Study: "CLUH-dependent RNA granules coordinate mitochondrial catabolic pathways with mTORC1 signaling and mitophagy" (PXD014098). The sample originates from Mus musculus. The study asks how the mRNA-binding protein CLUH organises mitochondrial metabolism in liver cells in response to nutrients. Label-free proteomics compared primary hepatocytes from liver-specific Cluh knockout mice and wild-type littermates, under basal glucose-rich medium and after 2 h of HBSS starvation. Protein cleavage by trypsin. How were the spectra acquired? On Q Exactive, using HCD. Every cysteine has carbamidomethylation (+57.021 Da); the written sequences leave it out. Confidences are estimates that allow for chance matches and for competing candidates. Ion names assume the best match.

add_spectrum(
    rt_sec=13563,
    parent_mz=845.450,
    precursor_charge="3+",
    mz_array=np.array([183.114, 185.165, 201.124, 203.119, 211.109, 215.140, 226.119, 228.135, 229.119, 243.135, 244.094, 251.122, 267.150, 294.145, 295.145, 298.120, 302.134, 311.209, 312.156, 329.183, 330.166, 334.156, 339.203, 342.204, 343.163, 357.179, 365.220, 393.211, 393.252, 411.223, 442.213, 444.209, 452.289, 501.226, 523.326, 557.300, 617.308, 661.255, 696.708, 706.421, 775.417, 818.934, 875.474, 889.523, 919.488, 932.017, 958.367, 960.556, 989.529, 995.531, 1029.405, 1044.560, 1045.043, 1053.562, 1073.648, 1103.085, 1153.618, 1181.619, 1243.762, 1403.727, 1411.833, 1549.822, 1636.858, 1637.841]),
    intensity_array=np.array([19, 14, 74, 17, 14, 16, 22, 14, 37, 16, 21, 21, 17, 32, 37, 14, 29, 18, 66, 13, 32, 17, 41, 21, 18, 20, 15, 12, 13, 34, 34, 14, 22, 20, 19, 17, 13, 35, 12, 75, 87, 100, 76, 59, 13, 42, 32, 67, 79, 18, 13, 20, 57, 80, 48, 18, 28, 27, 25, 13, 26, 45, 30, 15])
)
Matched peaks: 393.252 y3, 995.531 y8, 1181.619 y9, 1549.822 y13, 775.417 y13(2+), 1636.858 y14, 818.934 y14(2+), 875.474 y15(2+), 932.017 y16(2+), 989.529 y17(2+), 1053.562 y18(2+), 1103.085 y19(2+), 229.119 b2, 330.166 b3, 557.300 b5, 1153.618 b11, 1044.560 y18-H2O(2+), 1045.043 y18-NH3(2+), 211.109 b2-H2O, 312.156 b3-H2O, 411.223 b4-H2O, 201.124 a2, 228.135 VQ internal, 244.094 QD internal, 329.183 TVQ internal, 342.204 DLL internal, 343.163 VQD internal, 357.179 QDL internal, 444.209 TVQD internal
What it could be:
1. EVTVQDLLSPASIWLMRSDFVK (0.99)
Calculated mass: 2533.3250 Da; Share of listed intensity explained: 55%; Bond coverage: 12 of 21; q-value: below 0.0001; Stretches of unproven order: E1-V2, P10-A11, S12-I13, L15-D19, F20-K22